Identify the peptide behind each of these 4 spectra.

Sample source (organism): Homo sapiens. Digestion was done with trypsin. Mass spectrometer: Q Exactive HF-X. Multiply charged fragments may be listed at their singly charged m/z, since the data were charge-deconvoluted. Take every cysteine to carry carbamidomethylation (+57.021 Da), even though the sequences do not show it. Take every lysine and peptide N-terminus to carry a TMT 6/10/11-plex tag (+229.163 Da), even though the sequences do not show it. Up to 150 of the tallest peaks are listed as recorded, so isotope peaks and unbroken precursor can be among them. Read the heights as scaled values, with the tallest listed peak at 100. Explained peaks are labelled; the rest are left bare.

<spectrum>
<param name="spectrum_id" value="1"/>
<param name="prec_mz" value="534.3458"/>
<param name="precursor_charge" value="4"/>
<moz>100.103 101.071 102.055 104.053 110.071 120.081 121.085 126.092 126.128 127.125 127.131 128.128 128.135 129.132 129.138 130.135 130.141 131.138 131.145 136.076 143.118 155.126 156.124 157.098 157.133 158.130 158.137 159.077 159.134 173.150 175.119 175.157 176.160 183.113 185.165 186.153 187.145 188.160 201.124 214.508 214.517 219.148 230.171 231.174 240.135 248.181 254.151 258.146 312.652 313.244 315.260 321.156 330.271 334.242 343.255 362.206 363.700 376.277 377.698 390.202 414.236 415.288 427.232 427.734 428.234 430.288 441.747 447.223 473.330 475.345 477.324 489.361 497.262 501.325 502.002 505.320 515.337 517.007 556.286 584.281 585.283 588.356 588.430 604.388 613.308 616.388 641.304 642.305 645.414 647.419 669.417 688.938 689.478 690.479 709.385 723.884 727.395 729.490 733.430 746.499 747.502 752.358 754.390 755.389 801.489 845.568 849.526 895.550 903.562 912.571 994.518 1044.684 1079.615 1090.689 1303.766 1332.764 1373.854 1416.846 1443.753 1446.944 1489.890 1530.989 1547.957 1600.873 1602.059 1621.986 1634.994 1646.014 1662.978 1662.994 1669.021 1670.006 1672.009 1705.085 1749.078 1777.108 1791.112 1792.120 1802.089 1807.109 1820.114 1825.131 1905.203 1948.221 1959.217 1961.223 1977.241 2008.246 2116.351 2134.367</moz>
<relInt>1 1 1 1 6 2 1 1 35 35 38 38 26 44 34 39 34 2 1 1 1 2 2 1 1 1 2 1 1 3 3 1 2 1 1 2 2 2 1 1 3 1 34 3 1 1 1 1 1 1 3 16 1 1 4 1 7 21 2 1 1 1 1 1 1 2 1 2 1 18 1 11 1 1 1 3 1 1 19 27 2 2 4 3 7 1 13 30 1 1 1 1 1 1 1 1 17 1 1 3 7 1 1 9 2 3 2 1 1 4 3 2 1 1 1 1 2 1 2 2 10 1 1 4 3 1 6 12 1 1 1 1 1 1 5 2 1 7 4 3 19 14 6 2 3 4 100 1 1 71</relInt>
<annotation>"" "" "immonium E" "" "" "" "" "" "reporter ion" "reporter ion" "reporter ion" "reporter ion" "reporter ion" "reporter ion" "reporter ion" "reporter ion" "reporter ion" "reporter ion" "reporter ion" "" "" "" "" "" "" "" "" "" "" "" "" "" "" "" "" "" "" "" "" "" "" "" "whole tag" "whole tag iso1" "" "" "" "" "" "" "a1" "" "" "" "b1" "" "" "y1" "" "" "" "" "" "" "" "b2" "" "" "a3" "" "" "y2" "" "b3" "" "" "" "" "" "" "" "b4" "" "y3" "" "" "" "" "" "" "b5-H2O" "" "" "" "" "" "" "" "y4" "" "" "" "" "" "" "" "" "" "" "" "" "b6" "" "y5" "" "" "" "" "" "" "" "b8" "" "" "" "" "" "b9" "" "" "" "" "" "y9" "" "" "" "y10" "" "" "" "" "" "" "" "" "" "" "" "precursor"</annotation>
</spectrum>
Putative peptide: LSASVKKEDLK (good)
Mods: only the fixed ones | Measured neutral mass: 2133.354 Da | Order not shown by the fragments: V5-K6

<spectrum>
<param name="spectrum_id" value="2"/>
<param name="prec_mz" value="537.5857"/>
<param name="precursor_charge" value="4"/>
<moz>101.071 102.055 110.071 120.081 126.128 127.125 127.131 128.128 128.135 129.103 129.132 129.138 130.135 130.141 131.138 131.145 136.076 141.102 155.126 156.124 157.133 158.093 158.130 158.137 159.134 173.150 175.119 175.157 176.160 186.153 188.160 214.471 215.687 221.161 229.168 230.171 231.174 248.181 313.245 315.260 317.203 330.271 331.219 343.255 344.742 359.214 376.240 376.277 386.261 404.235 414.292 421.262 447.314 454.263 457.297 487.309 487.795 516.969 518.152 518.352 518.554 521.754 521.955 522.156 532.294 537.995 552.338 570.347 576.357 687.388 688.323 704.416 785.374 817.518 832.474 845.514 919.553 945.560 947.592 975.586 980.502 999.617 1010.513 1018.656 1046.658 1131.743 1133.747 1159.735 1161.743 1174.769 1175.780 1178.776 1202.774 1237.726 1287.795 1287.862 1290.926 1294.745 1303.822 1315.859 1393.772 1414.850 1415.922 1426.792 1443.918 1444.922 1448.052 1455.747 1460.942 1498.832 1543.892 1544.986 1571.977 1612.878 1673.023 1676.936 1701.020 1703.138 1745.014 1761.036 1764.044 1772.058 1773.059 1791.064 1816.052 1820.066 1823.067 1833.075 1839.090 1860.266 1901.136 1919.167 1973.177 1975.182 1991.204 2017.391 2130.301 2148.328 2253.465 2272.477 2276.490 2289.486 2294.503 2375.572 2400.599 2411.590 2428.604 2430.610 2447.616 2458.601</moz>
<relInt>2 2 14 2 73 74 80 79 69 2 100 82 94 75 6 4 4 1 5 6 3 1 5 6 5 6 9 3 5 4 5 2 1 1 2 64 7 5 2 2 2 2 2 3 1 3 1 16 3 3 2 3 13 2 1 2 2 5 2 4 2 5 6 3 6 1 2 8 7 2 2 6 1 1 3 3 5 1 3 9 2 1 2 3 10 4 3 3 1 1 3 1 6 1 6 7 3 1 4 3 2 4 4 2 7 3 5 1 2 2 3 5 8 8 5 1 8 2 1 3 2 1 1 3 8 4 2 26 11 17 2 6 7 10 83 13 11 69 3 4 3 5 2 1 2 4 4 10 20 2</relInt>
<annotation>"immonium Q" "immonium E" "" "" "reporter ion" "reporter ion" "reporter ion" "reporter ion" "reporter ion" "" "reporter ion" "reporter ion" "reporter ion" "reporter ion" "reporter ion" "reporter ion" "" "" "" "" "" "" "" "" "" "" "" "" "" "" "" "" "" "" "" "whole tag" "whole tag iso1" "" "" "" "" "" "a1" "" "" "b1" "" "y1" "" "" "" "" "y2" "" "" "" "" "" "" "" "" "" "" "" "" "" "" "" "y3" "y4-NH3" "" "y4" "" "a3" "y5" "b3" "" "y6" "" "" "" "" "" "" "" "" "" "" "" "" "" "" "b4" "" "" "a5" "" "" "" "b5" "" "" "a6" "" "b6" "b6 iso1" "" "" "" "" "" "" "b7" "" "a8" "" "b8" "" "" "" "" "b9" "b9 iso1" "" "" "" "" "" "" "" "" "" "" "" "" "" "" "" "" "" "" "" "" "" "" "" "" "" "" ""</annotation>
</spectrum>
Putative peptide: EKEKLQQEAK (good)
Mods: only the fixed ones | Measured neutral mass: 2146.314 Da | Order not shown by the fragments: K2-E3

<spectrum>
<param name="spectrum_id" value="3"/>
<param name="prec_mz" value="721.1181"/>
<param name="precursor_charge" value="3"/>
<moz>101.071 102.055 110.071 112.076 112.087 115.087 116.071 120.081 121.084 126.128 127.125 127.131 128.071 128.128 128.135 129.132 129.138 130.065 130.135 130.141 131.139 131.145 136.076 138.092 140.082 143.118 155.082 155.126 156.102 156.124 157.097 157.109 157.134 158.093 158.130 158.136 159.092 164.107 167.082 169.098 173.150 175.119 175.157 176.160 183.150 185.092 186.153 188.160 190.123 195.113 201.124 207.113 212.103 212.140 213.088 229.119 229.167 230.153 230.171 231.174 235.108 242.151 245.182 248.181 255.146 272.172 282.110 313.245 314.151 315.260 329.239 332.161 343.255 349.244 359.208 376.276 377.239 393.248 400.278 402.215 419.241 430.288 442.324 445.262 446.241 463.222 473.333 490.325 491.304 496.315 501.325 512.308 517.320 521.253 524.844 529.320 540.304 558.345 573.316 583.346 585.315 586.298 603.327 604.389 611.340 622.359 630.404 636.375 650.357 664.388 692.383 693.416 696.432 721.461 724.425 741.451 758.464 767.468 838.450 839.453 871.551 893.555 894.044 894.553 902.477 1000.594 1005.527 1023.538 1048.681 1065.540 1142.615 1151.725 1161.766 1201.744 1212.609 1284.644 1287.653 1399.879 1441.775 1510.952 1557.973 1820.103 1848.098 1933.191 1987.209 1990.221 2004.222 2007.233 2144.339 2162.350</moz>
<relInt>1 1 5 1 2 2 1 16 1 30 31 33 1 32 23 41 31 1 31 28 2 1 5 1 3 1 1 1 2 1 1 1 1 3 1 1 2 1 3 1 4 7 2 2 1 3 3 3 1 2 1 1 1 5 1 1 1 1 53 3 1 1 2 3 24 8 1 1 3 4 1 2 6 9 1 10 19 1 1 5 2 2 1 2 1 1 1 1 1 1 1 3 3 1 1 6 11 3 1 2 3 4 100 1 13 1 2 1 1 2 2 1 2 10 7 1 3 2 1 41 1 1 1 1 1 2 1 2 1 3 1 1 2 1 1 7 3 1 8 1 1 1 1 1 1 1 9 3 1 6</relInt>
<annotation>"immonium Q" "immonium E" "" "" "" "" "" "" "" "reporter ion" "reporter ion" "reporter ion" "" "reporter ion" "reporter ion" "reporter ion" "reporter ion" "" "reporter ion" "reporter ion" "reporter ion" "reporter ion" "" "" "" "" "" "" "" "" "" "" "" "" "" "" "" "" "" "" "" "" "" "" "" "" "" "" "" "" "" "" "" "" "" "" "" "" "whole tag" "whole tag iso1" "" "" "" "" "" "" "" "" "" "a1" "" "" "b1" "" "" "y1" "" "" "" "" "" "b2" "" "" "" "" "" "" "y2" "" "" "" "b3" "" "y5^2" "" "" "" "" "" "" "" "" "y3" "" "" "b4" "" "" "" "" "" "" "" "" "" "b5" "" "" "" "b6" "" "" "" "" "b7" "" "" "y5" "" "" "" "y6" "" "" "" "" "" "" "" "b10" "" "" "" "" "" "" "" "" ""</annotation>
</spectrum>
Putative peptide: LSSLQLELSKLDK (good)
Mods: only the fixed ones | Measured neutral mass: 2160.332 Da | Order not shown by the fragments: S9-K10

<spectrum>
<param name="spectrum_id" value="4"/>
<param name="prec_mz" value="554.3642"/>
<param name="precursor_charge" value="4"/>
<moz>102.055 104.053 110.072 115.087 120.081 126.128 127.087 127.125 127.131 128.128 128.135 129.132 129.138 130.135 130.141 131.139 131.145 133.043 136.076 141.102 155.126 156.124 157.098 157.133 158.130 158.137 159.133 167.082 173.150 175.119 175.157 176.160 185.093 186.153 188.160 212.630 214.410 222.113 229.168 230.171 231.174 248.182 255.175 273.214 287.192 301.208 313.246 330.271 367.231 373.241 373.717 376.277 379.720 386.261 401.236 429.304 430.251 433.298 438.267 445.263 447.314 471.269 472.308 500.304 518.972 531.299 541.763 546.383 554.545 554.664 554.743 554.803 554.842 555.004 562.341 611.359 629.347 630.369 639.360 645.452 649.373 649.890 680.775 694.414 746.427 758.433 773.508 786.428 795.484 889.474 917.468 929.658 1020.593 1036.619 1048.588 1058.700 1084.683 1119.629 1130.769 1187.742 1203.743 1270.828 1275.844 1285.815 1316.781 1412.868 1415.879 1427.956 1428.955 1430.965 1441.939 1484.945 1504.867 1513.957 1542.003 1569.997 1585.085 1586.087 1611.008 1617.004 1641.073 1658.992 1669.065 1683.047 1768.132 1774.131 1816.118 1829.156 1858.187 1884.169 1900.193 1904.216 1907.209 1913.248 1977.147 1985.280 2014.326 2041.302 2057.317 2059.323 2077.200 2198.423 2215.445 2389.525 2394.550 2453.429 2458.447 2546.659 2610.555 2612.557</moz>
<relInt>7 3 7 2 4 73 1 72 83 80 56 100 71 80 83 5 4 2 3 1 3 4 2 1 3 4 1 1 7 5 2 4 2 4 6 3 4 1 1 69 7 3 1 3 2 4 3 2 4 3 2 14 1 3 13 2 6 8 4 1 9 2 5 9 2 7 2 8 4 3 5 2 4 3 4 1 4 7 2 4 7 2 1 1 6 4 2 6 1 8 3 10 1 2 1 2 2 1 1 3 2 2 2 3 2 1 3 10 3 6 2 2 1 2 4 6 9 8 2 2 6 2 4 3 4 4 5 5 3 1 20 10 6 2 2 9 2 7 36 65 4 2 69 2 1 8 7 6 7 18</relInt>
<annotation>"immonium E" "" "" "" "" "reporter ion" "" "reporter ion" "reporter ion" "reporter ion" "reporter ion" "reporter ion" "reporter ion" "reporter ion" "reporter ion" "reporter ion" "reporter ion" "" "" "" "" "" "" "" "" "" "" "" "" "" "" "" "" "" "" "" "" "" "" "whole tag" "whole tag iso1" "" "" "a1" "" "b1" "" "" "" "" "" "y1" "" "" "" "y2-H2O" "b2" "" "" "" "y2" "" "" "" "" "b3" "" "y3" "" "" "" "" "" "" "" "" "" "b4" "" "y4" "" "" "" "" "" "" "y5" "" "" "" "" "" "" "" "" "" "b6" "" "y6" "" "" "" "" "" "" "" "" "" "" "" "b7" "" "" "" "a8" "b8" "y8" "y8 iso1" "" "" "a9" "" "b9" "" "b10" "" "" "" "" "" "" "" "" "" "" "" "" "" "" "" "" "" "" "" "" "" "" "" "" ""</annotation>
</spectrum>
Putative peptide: AETVPKKQVVAK (good)
Mods: only the fixed ones | Measured neutral mass: 2213.428 Da | Order not shown by the fragments: P5-K6